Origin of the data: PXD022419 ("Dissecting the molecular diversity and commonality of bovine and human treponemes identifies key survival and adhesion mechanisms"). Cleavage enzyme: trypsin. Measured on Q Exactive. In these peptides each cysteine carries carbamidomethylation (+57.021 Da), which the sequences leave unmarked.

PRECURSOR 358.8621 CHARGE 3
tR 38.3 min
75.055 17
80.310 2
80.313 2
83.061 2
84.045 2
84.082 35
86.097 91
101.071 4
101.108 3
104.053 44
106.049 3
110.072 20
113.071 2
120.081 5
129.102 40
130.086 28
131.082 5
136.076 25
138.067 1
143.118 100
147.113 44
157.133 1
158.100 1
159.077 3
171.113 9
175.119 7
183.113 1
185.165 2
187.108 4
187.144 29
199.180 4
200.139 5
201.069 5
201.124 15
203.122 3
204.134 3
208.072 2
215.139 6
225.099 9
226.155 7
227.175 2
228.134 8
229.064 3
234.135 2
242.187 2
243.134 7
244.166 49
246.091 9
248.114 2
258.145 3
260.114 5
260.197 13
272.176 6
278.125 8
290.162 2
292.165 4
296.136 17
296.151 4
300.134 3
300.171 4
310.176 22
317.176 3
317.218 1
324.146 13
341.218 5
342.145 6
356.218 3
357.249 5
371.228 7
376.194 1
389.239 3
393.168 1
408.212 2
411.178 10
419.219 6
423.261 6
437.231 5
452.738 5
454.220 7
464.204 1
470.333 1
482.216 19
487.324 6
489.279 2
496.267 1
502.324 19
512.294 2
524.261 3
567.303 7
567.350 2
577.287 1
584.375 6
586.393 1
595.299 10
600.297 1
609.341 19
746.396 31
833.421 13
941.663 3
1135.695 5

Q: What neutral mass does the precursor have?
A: 1073.564 Da, where the mass equals 3 times (m/z − 1.00728).

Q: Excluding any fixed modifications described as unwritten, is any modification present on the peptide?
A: None.

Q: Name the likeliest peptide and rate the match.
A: GIASHWIYK
Assignment confidence: secure, 99%

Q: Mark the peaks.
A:
ion	m/z
imm(K-NH3)	84.082
imm(L/I)	86.097
imm(K)	101.108
imm(H)	110.072
y1-H2O	129.102
y1-NH3	130.086
internal AS-CO	131.082
imm(Y)	136.076
a2	143.118
y1	147.113
internal AS	159.077
b2	171.113
internal SH	225.099
internal WI-CO	272.176
internal ASH-H2O	278.125
y2-H2O	292.165
internal ASH	296.136
internal HW-CO	296.151
internal WI	300.171
y2	310.176
internal HW	324.146
internal SHW-H2O	393.168
y6-H2O++	408.212
internal SHW	411.178
y3	423.261
internal HWI	437.231
y7++	452.738
internal ASHW	482.216
internal SHWI	524.261
internal HWIY	600.297
y4	609.341
y5	746.396